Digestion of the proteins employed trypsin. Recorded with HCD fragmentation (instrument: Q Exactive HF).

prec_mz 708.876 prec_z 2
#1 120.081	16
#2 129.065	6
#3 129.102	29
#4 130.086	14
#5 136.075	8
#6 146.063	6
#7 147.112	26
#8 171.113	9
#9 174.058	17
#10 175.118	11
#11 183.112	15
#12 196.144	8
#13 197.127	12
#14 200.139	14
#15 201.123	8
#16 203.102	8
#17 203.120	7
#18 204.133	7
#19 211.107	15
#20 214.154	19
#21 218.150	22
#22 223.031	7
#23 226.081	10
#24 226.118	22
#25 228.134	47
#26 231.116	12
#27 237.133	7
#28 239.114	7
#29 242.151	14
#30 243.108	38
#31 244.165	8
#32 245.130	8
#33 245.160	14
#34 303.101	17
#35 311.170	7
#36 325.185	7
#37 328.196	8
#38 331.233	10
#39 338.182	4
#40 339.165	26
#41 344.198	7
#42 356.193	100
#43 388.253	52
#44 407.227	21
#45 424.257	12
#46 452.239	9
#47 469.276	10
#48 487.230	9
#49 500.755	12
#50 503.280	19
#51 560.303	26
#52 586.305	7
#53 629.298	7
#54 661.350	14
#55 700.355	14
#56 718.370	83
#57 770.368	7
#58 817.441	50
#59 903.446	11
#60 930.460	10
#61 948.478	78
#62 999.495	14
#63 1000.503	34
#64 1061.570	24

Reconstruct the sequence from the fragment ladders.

The neutral mass calculated from the precursor m/z 708.876 and charge 2+ is 1415.737 Da.

For the y series, read from the C-terminus and start from water plus a proton (19.018):
y1 147.112: +128.094 = K
y2 218.150: +71.038 = A
y3 331.233: +113.083 = L/I
y4 388.253: +57.020 = G
y5 503.280: +115.027 = a mass that would fit D
y6 560.303: +57.023 = G
y7 661.350: +101.047 = T
y8 718.370: +57.020 = G
y9 817.441: +99.071 = V
y10 948.478: +131.037 = M
y11 1061.570: +113.092 = L/I
Beyond the last y ion, up to the whole peptide (MH+): 355.17 = residues left unassigned

Reading the b ions from the N-terminus, with a proton (1.007) as the start:
b2 228.134: +227.127 = a gap that fits A + R, or L/I + N, or Q + V (order open)
b3 356.193: +128.059 = Q
b4 469.276: +113.083 = L/I

Together the steps give (227.127 Da)QLMVGTG(115.027 Da)GLAK, with each open stretch written as its mass. Each L may be isoleucine.

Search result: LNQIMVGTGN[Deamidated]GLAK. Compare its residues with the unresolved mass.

- LN: calculated 227.127, observed 227.127
- N[Deamidated]: calculated 115.027, observed 115.027
Calculated mass 1415.744 Da; observed 1415.737 Da.

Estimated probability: 99%
Fragment annotation: 129.102 y1-H2O, 130.086 y1-NH3, 147.112 y1, 171.113 internal GL, 200.139 a2, 201.123 y2-NH3, 203.120 internal MV-CO, 211.107 b2-NH3, 214.154 internal QI-CO, 218.150 y2, 228.134 b2, 231.116 internal MV, 242.151 internal QI, 243.108 internal NQ, 245.130 internal IM, 328.196 a3, 331.233 y3, 338.182 b3-H2O, 339.165 b3-NH3, 344.198 internal IMV, 356.193 b3, 388.253 y4, 469.276 b4, 487.230 internal NQIM, 503.280 y5, 560.303 y6, 586.305 y12-H2O^2+, 661.350 y7, 718.370 y8, 817.441 y9, 948.478 y10, 1061.570 y11